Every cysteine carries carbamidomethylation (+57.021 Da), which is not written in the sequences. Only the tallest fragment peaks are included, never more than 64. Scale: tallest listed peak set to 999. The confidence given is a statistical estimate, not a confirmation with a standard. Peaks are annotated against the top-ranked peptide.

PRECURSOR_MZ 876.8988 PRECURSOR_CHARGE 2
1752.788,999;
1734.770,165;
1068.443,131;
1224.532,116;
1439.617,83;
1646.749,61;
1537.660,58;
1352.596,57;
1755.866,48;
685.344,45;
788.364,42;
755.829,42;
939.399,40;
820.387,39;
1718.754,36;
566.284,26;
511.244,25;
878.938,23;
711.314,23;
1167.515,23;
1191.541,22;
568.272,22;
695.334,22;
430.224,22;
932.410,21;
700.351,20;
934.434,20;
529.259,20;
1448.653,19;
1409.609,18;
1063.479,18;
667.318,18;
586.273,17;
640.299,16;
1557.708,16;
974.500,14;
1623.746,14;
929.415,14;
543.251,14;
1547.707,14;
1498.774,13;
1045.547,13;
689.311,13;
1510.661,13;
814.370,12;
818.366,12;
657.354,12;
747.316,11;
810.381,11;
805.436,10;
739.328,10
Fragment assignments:
1752.788  precursor
1068.443  y(8)
1224.532  y(10)
1439.617  y(12)
1352.596  y(11)
685.344  b(7)
755.829  y(13)++
939.399  y(7)
566.284  y(4)
511.244  b(5)-H2O
711.314  y(12)-H2O++
1167.515  y(9)
568.272  b(6)-H2O
695.334  y(5)
529.259  b(5)
586.273  b(6)
1623.746  y(14)
929.415  b(9)
1510.661  y(13)
657.354  a(7)
747.316  y(13)-NH3++
Peptide matches:
  ELASQGVEDEEYDIR | 99%
PTMs: none
Calculated monoisotopic mass: 1751.7850 Da
Precursor mass error: -1.1 ppm
Cleavages seen: 11 of 14
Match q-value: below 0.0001
Protein match: Signal recognition particle subunit SRP72 (PDIGIT_LOCUS10462, A0A9W4UJY0)
Position in protein: 127-141
Measured neutral mass: 1751.783 Da

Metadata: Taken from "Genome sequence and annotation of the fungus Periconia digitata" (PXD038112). Sampled organism(s): Periconia digitata. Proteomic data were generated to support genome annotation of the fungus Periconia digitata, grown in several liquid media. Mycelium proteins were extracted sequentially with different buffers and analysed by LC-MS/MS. enzyme=trypsin. Acquisition was done on timsTOF Pro.